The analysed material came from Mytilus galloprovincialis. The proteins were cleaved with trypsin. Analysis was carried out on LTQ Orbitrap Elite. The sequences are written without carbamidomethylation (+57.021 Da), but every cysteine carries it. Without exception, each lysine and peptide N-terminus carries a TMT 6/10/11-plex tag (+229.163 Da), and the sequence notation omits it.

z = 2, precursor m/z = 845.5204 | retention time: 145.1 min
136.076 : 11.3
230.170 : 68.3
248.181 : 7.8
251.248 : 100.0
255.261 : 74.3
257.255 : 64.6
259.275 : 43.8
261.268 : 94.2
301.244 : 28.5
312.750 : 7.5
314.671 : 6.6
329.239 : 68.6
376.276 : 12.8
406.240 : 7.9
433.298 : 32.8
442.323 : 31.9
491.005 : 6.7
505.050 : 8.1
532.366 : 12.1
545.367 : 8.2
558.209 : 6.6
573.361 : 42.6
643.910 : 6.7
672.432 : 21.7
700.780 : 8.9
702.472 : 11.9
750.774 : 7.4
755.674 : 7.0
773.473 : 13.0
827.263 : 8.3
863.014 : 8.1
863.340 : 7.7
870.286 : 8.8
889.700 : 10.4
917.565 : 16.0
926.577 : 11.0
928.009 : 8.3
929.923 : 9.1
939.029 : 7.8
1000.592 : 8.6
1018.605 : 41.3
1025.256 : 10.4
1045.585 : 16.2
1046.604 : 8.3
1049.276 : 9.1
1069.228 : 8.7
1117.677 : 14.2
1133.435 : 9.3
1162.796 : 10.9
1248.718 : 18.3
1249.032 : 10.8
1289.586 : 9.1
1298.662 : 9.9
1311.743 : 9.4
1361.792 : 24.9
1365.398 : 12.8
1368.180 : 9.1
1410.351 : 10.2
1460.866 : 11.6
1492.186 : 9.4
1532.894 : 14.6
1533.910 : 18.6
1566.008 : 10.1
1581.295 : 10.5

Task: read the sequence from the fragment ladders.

A precursor at m/z 845.5204 with charge 2+ means a neutral mass of 1689.026 Da.

y series, C-terminal end first, starting from the mass of water plus a proton (19.018):
y1 376.276: +357.258 = K(+229.16)
y2 433.298: +57.022 = G
y3 532.366: +99.068 = V
y5 702.472: +170.106 = a gap that fits A + V, or G + L/I (order open)
y? 917.565: +215.093 = a gap that fits N + T, or Q + S (order open)
y? 1018.605: +101.040 = T
y? 1117.677: +99.072 = V
y? 1248.718: +131.041 = M
y? 1361.792: +113.074 = L/I
Remainder from the last y ion to MH+: 328.24 = V with the terminal +229.16

b ions in order from the N-terminus, measured from a proton (1.007):
b1 329.239: +328.232 = V with the terminal +229.16
b2 442.323: +113.084 = L/I
b3 573.361: +131.038 = M
b4 672.432: +99.071 = V
b5 773.473: +101.041 = T
b? 1045.585: +272.112 = an open gap

Across the two ladders, b 1045.585 to the complement of y 702.472: 57.02 = G
Across the two ladders, b 1045.585 to the complement of y 532.366: 113.09 = L/I

Together the steps give VLMVT<gap 215.093>GLVGK, with each open stretch written as its mass. Mass does not tell L from I, so L stands for either.

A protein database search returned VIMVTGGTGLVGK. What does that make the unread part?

215.093 Da is GGT, whose residues add up to 215.091.
Calculated mass 1689.026 Da; observed 1689.026 Da.

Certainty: firm
Ions assigned:
mz,ion
230.170,cleaved tag
301.244,a1
329.239,b1
376.276,y1
433.298,y2
442.323,b2
532.366,y3
545.367,a3
573.361,b3
672.432,b4
702.472,y5
773.473,b5
917.565,y8
1000.592,y9-H2O
1018.605,y9
1045.585,b9
1117.677,y10
1248.718,y11
1361.792,y12